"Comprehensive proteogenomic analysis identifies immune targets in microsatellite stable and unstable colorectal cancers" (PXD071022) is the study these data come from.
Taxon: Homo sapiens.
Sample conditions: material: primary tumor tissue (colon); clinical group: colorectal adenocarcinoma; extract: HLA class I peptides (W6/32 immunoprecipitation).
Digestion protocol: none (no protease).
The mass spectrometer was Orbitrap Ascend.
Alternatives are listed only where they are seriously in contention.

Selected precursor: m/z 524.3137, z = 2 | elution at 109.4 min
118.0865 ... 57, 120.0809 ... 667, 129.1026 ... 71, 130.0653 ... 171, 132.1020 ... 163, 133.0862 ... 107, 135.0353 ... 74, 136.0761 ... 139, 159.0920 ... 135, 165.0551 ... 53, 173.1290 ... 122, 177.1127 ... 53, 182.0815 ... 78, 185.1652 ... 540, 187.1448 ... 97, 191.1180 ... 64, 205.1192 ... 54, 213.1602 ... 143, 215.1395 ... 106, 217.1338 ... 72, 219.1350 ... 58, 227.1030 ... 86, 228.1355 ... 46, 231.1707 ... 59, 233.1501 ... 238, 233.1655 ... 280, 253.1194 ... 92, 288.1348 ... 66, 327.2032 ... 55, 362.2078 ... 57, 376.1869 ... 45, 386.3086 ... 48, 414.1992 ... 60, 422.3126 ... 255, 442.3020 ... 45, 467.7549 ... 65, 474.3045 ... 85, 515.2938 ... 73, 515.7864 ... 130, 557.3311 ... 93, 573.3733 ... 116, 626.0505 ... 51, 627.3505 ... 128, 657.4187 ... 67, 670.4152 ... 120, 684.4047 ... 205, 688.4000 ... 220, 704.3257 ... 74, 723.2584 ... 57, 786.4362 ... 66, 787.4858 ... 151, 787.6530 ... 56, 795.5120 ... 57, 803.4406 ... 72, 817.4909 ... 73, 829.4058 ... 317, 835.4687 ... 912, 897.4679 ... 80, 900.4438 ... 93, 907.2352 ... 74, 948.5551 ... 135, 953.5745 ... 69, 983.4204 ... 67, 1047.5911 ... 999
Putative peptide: VLFDVLRSV
Confidence in the match: 99%
Modifications: none
Molecular formula: C49H82N12O13
Precursor mass error: +0.4 ppm
Share of listed intensity explained: 32%
Bonds covered: 7 of 8
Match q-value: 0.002
From protein: E3 ubiquitin-protein ligase RNF123 (RNF123, Q5XPI4)
Species: Homo sapiens
Measured neutral mass: 1046.613 Da
Order taken from the database: L6-R7
Assigned peaks:
- y7, 835.4687
- imm(F), 120.0809
- a2, 185.1652
- y6, 688.4000
- b2, 213.1602
- y8, 948.5551
- y5, 573.3733
- y4, 474.3045
- y1, 118.0865
- y2, 205.1192
- internal LFD, 376.1869